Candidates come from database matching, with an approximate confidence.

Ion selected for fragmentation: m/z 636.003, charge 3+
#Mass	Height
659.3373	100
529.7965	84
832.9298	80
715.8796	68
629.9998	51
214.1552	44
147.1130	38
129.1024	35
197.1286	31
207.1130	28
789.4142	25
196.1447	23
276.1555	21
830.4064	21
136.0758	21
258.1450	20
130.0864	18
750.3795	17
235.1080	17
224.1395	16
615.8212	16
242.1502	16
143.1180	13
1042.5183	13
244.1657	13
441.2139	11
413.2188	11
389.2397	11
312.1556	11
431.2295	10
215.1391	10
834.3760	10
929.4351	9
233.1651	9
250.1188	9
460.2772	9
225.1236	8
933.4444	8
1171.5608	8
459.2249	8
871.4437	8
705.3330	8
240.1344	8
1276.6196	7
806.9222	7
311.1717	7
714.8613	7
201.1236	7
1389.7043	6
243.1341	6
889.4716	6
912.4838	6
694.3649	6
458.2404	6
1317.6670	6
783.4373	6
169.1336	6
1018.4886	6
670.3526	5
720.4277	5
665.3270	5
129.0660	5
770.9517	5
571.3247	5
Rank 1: QLSFISGDVRDEVALEK 99%
Chemical formula: C83H136N22O29
Theoretical neutral mass: 1904.9844 Da
Matched intensity: 75%
Bonds covered: 11 of 16
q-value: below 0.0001
Organism: Sulfurospirillum multivorans
Measured neutral mass: 1904.987 Da
Order not fixed by the main ion series: G7-D8, V9-V13
Assignments: 147.1130: y1, 276.1555: y2, 389.2397: y3, 460.2772: y4, 529.7965: y9^2, 615.8212: y11^2, 1317.6670: y12, 659.3373: y12^2, 715.8796: y13^2, 789.4142: y14^2, 832.9298: y15^2, 889.4716: y16^2, 242.1502: b2, 129.1024: y1-18, 130.0864: y1-17, 258.1450: y2-18, 224.1395: b2-18, 225.1236: b2-17, 311.1717: b3-18, 312.1556: b3-17, 458.2404: b4-18, 459.2249: b4-17, 571.3247: b5-18, 830.4064: b8-18, 665.3270: b12-18^2, 714.8613: b13-18^2, 750.3795: b14-18^2, 806.9222: b15-18^2, 871.4437: b16-18^2, 214.1552: a2, 629.9998: prec-18^3, 201.1236: int. LS, 207.1130: int. SF-28, 215.1391: int. LE-28, 235.1080: int. SF, 243.1341: int. LE

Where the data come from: Species listed for the study: Sulfurospirillum multivorans and Sulfurospirillum cavolei NBRC 109482. Sample conditions: material: cells; extract: crude extract, short SDS gel cleanup. Digestion of the proteins employed trypsin. These are HCD spectra acquired on Orbitrap Fusion.